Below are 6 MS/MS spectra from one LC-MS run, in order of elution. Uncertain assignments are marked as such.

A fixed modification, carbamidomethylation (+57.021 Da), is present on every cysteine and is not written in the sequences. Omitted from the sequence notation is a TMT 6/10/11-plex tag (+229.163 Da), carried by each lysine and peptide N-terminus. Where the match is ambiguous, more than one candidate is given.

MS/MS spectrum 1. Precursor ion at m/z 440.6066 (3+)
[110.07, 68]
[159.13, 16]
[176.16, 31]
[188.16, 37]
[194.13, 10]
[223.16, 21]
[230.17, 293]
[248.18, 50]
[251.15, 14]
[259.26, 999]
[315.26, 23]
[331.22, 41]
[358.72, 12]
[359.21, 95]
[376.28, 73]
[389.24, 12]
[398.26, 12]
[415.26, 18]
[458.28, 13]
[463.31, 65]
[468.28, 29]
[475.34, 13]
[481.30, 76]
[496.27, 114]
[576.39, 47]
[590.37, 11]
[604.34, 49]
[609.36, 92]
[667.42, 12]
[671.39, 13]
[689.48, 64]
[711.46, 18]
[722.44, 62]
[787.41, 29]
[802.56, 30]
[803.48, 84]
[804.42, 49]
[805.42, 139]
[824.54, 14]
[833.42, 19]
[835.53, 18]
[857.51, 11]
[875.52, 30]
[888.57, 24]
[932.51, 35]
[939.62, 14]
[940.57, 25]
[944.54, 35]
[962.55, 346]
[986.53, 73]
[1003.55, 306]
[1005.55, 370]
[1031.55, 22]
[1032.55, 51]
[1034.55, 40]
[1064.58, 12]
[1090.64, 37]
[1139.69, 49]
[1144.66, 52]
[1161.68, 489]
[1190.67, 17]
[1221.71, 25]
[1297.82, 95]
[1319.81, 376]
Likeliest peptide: unassigned

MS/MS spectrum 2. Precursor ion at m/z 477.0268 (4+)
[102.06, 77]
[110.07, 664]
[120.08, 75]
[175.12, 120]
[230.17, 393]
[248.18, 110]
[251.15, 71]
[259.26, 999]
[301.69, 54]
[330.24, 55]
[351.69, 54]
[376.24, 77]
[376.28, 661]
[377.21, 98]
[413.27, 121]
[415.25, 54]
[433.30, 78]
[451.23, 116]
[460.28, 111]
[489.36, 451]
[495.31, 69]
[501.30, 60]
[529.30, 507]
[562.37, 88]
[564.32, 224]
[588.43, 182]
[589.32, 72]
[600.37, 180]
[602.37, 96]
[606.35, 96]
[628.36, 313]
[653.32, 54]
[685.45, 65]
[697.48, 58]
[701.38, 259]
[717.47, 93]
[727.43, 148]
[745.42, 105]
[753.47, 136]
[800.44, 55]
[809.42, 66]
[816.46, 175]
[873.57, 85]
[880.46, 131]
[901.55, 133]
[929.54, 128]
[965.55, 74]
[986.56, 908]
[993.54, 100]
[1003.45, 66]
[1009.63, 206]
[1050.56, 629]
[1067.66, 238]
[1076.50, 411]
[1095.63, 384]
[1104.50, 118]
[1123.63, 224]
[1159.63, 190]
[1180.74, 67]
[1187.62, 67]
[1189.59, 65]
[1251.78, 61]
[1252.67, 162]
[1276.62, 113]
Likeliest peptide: RM[+15.9949]FEAIGHEVIK picked at isotope +1
Match confidence: confident, 99%
Protein match: Ribosomal large subunit pseudouridine synthase B (rluB, P35159)
Fragment matches: imm E 102.06, imm H 110.07, imm F 120.08, intact tag 230.17, y1 376.28, y2 489.36, y3 588.43, y4 717.47, b4-CH4SO 745.42, b4 809.42, b5-CH4SO 816.46, b5 880.46, b6-CH4SO 929.54, a6 965.55, b7-CH4SO 986.56, b6 993.54, b7 1050.56, b8-CH4SO 1123.63, a8 1159.63, b8 1187.62, b9-CH4SO 1252.67

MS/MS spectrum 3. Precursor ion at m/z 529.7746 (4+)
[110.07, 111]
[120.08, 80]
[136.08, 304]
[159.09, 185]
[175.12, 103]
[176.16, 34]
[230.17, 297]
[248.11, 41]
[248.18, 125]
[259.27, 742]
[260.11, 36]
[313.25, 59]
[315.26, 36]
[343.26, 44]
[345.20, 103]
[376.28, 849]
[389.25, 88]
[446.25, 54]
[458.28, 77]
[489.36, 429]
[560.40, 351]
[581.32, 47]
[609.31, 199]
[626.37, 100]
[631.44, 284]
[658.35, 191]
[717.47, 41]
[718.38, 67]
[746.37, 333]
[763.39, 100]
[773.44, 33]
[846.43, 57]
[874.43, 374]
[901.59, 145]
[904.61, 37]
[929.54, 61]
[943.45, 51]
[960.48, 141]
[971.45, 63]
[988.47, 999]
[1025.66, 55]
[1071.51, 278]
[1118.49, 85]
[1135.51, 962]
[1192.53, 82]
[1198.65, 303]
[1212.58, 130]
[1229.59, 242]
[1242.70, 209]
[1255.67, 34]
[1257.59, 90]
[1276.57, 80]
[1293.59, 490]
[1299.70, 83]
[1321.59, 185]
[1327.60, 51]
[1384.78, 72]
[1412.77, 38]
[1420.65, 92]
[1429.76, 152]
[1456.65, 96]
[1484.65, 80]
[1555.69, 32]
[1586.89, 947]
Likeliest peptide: DTYHQNM[+15.9949]WYAAIK picked at isotope +1
Match confidence: confident, 98%
Protein match: Uncharacterized protein YjqC (yjqC, O34423)
Fragment matches: imm H 110.07, imm Y 136.08, imm W 159.09, intact tag 230.17, b1 345.20, y1 376.28, b2 446.25, y2 489.36, y3 560.40, a3 581.32, b3 609.31, y4 631.44, a4 718.38, b4 746.37, a5 846.43, b5 874.43, a6 960.48, b6-NH3 971.45, b6 988.47, b7-CH4SO 1071.51, b7-NH3 1118.49, b7 1135.51, b8-CH4SO 1257.59, a8 1293.59, b8 1321.59, b9-CH4SO 1420.65, a9 1456.65, b9 1484.65, b10 1555.69

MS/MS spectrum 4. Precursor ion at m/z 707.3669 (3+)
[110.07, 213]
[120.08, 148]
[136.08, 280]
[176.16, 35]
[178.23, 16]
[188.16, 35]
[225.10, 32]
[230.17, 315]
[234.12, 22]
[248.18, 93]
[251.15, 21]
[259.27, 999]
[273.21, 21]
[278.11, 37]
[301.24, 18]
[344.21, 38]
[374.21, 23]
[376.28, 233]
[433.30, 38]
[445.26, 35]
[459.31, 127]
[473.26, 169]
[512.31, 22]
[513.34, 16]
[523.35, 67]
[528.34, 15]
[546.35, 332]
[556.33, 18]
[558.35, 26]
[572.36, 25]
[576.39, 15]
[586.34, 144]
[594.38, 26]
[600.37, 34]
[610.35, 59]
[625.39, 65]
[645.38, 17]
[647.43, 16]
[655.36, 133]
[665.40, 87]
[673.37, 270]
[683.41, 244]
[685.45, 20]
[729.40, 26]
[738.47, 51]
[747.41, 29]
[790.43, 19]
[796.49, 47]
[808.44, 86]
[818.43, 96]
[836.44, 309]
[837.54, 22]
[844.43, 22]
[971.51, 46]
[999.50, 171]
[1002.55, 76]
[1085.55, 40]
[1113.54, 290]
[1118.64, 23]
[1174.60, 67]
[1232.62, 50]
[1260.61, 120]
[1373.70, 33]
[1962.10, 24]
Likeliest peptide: NEISYYNFLHSM[+15.9949]K
Match confidence: confident, 99%
Precursor mass error: -1.2 ppm
Protein match: Spore coat protein B (cotB, P07789)
Fragment matches: imm H 110.07, imm F 120.08, imm Y 136.08, internal HS 225.10, intact tag 230.17, internal LH 251.15, internal YN 278.11, b1 344.21, y4^2+ 374.21, y1 376.28, a2 445.26, y2-CH4SO 459.31, b2 473.26, y3-CH4SO 546.35, a3 558.35, b3 586.34, y3 610.35, a4 645.38, b4-H2O 655.36, b4 673.37, y4-CH4SO 683.41, y4 747.41, y5-CH4SO 796.49, a5 808.44, b5-H2O 818.43, b5 836.44, a6 971.51, b6 999.50, a7 1085.55, b7 1113.54, a8 1232.62, b8 1260.61, b9 1373.70

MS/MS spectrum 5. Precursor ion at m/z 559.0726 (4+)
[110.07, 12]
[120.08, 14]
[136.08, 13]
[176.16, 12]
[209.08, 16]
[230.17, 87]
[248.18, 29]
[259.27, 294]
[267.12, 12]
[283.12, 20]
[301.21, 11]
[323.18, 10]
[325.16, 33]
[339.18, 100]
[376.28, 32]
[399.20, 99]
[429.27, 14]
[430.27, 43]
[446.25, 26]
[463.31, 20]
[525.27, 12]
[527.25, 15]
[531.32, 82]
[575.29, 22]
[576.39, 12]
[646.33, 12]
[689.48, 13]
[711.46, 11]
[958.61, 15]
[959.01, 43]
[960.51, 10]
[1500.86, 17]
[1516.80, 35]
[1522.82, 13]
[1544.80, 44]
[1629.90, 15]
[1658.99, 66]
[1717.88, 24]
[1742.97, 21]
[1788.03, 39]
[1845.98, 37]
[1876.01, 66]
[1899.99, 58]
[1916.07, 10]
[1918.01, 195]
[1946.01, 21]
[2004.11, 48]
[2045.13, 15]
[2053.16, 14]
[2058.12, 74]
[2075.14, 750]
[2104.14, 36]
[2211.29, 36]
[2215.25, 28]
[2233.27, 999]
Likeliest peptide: SEEALNYKEILSK and a sodium ion in place of a proton (+21.982 Da), position not fixed by the fragments
Match confidence: tentative, 40%
Fragment matches: imm Y 136.08, intact tag 230.17, y1 376.28, b2 446.25, y2 463.31, b3 575.29, y3 576.39, b4 646.33, y4 689.48, a9 1516.80, b9 1544.80, y10 1658.99, y11 1788.03, precursor 2233.27

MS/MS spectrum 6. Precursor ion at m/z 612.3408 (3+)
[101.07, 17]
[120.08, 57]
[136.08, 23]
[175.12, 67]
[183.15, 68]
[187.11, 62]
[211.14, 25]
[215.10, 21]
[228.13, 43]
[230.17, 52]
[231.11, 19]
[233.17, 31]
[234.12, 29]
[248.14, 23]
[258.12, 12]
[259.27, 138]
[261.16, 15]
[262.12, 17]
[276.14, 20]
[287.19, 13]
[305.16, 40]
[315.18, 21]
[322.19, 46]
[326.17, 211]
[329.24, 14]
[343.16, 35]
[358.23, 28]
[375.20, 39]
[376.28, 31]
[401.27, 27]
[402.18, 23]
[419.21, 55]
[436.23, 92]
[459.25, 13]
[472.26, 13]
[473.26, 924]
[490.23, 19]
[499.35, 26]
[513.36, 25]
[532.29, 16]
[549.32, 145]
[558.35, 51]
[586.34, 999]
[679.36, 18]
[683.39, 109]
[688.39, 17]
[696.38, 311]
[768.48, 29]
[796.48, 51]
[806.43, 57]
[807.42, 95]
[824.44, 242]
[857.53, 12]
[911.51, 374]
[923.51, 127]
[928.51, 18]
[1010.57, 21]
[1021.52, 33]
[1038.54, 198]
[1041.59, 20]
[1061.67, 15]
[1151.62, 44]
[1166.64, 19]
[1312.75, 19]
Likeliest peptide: GADLPIDVQFINFR picked at isotope +1
Match confidence: confident, 99%
Protein match: Nucleotide-binding protein BSU11020 (yitK, O06746)
Fragment matches: imm Q 101.07, imm F 120.08, y1 175.12, internal LP-CO 183.15, internal DV-CO 187.11, internal LP 211.14, internal DV 215.10, internal VQ 228.13, intact tag 230.17, internal FI-CO 233.17, internal NF-CO 234.12, internal QF-CO 248.14, internal FI 261.16, internal NF 262.12, internal QF 276.14, b1 287.19, y2-NH3 305.16, y2 322.19, internal DLP 326.17, internal DVQ 343.16, b2 358.23, internal VQF 375.20, y3-NH3 419.21, y3 436.23, b3 473.26, internal DVQF 490.23, y4-NH3 532.29, y4 549.32, a4 558.35, b4 586.34, y5-NH3 679.36, b5 683.39, y5 696.38, a6 768.48, b6 796.48, y6-NH3 807.42, y6 824.44, b7 911.51, y7 923.51, b8 1010.57, y8-NH3 1021.52, y8 1038.54, y9 1151.62

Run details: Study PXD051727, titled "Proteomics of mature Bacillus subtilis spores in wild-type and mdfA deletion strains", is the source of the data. Sampled organism(s): Bacillus subtilis PY79. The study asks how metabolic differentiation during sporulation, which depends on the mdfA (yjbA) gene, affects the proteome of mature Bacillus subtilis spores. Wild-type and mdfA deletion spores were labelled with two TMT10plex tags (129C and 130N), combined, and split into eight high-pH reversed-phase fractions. Experimental condition: strain: PY79; material: mature spores; extract: high pH reversed-phase peptide fraction; fraction: 5. Proteins were digested with trypsin. Instrument for these spectra: Orbitrap Fusion.